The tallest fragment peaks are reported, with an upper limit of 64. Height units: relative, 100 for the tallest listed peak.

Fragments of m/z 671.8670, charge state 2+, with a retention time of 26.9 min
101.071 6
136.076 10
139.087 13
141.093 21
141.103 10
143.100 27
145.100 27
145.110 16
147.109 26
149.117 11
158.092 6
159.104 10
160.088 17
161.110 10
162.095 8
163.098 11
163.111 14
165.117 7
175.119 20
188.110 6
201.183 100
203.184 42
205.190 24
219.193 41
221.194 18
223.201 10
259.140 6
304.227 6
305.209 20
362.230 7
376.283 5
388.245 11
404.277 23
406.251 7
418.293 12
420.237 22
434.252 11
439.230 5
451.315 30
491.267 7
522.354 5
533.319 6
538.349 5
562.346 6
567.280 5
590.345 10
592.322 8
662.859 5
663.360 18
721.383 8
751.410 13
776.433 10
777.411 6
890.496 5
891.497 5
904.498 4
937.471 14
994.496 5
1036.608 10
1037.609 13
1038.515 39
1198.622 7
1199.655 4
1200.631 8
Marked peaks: Q immonium (101.071), Y immonium (136.076), y1-NH3 (158.092), y1 (175.119), y2-NH3 (259.140), y3 (439.230), y4 (567.280), b3 (592.322), precursor-H2O²⁺ (662.859), b4 (663.360), y6 (751.410), b5 (776.433), b6 (904.498), y8 (937.471)
Peptide candidates:
1) [iTRAQ8plex]-TGEALQYTR (prob. 85%)
Modifications: an iTRAQ 8-plex tag on the N-terminus
Matched intensity: 15%
Protein match: Collagen alpha-1(VI) chain (COL6A1, P12109)
Location: 703-711

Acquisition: The sample was taken from Homo sapiens. Conditions of this sample: material: uterosacral ligament connective tissue. Digest: trypsin. The experiment used Q Exactive as its mass spectrometer.